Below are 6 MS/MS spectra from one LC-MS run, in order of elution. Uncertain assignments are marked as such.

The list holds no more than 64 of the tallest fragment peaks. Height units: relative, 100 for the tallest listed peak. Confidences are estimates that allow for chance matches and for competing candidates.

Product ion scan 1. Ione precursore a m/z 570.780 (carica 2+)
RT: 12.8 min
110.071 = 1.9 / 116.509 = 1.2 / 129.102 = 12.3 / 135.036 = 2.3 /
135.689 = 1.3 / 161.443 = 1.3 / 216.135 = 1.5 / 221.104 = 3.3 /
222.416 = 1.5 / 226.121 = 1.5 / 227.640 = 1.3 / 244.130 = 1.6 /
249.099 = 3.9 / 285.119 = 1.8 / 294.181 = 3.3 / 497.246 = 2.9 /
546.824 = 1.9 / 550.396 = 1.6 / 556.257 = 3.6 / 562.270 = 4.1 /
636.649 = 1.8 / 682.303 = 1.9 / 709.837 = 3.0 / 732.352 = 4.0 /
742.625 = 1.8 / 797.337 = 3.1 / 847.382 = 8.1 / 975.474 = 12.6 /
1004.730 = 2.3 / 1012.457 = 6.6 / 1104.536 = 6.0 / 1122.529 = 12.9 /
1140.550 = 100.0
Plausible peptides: {"KSKDGSEDKF": "99%"}
Calculated monoisotopic mass: 1139.5459 Da | Bonds covered: 7 of 9 | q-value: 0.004 | Protein match: Phosphatidylinositol 3,4,5-trisphosphate 5-phosphatase 1 (INPP5D, Q92835)
Interpreted peaks: 216.135 is b2, 294.181 is y2, 562.270 is p-NH3^2, 682.303 is y6, 732.352 is b7, 797.337 is y7, 847.382 is b8, 975.474 is b9, 1012.457 is y9, 1140.550 is p

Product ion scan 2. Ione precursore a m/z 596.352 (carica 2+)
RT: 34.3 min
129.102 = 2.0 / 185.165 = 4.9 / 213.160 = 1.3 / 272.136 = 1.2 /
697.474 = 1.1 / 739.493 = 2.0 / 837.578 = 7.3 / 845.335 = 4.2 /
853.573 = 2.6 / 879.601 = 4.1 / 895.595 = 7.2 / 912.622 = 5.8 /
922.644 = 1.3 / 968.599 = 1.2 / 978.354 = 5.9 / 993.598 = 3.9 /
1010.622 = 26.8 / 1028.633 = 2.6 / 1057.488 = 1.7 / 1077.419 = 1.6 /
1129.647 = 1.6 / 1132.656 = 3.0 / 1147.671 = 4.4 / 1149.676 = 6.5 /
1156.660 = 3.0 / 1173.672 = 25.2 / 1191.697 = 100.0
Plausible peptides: {"RTIVIRRDY": "90%"}
Calculated monoisotopic mass: 1190.6884 Da | Bonds covered: 3 of 8 | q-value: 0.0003 | Protein match: Small ribosomal subunit protein uS17 (RPS11, P62280)
Interpreted peaks: 739.493 is b6, 895.595 is b7, 993.598 is b8-NH3, 1010.622 is b8, 1191.697 is p

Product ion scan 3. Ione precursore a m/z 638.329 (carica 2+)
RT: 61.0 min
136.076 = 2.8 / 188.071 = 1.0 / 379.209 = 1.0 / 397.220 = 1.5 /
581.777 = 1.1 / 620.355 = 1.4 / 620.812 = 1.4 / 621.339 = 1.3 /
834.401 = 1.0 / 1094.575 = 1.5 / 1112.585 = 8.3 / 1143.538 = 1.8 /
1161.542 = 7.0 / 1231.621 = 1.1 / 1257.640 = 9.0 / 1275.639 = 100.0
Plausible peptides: {"QTFRLYREY": "60%"}
Interpreted peaks: 136.076 is immonium Y, 1094.575 is b8

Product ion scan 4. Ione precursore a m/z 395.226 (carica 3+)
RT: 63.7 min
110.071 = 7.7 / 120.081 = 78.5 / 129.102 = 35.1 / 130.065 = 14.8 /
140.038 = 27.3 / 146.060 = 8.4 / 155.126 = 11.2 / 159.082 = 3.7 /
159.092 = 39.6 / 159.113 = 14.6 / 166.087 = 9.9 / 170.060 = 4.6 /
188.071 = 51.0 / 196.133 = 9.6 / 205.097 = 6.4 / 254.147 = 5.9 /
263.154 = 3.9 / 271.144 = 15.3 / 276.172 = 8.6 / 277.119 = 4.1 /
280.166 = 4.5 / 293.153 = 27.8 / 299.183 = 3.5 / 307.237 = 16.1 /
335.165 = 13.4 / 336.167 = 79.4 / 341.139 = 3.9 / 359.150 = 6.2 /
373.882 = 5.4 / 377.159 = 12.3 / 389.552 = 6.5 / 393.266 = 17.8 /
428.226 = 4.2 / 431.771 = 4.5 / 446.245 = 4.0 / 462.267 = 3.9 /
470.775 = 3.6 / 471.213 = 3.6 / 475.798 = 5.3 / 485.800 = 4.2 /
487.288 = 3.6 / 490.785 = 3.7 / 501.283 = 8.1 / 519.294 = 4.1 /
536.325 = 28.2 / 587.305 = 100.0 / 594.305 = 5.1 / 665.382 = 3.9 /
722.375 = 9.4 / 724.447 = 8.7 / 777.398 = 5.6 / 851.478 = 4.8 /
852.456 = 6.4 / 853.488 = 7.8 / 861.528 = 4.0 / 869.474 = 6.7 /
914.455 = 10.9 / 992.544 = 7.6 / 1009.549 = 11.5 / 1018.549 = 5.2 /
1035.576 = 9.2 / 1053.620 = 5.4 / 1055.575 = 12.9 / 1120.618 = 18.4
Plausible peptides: {"KSVFKKFNW": "99%"}
Calculated monoisotopic mass: 1182.6550 Da | Bonds covered: 5 of 8 | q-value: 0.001 | Protein match: SWI/SNF-related matrix-associated actin-dependent regulator of chromatin subfamily A member 5 (SMARCA5, O60264)
Interpreted peaks: 120.081 is immonium F, 159.092 is immonium W, 205.097 is y1, 389.552 is p-NH3^3, 462.267 is b4, 594.305 is y4, 852.456 is y6-NH3, 869.474 is y6, 1055.575 is y8

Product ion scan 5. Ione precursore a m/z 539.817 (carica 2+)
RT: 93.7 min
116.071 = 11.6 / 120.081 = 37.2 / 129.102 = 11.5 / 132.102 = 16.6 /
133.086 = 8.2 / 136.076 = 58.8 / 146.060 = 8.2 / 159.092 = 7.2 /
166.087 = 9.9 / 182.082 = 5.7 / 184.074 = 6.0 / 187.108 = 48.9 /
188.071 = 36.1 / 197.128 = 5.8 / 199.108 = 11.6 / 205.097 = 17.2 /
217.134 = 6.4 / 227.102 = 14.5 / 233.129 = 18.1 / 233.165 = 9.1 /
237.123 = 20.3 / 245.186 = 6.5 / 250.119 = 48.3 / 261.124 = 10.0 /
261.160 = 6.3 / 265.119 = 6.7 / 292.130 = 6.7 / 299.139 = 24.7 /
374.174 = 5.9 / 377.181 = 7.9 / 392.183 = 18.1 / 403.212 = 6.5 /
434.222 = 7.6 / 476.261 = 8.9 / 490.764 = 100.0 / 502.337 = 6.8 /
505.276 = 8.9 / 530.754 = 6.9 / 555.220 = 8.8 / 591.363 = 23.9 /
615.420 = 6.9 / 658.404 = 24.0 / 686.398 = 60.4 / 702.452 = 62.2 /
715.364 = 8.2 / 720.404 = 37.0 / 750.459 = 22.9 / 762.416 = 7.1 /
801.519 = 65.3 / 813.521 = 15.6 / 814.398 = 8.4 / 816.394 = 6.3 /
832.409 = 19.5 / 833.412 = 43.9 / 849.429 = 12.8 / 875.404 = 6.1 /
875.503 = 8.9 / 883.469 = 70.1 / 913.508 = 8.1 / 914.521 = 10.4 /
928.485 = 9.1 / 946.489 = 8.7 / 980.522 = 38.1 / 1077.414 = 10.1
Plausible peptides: {"NYVSLTRIL": "99%"}
Calculated monoisotopic mass: 1077.6182 Da | Bonds covered: 6 of 8 | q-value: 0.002 | Protein match: Retinoblastoma-like protein 2 (RBL2, Q08999)
Interpreted peaks: 132.102 is y1, 136.076 is immonium Y, 245.186 is y2, 250.119 is a2, 377.181 is b3, 502.337 is y4, 615.420 is y5, 702.452 is y6, 801.519 is y7

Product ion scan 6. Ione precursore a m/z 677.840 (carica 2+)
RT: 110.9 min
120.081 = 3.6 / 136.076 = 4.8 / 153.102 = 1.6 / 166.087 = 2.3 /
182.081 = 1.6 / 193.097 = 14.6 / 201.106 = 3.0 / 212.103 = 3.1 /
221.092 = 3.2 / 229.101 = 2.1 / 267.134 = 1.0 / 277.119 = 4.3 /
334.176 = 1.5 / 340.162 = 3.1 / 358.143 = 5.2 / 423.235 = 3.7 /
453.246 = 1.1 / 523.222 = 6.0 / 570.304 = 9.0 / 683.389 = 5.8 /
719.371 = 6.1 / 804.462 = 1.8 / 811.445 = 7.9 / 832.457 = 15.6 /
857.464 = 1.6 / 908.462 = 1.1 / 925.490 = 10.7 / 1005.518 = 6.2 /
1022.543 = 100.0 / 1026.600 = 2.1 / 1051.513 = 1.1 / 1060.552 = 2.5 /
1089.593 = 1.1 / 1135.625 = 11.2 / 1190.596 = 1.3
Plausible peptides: {"KAFDSGIIPMEF": "90%"}
Calculated monoisotopic mass: 1353.6639 Da | Bonds covered: 4 of 11 | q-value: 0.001 | Protein match: ATP-citrate synthase (ACLY, P53396)
Interpreted peaks: 120.081 is immonium F, 166.087 is y1, 277.119 is y2-H2O, 523.222 is y4, 719.371 is b7, 804.462 is a8, 832.457 is b8, 1060.552 is b10
Looks chimeric with: GYLPNQLFRTF (2+, m/z 678.36): 221.092 is b2, 267.134 is y2, 334.176 is b3, 423.235 is y3, 570.304 is y4, 683.389 is y5, 811.445 is y6, 925.490 is y7, 1022.543 is y8, 1135.625 is y9

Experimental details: Sample origin: Homo sapiens. Conditions of this sample: material: primary tumor tissue (colon); clinical group: colorectal adenocarcinoma; extract: HLA class I peptides (W6/32 immunoprecipitation). Prep note: protease digestion skipped. These spectra were measured on Orbitrap Ascend.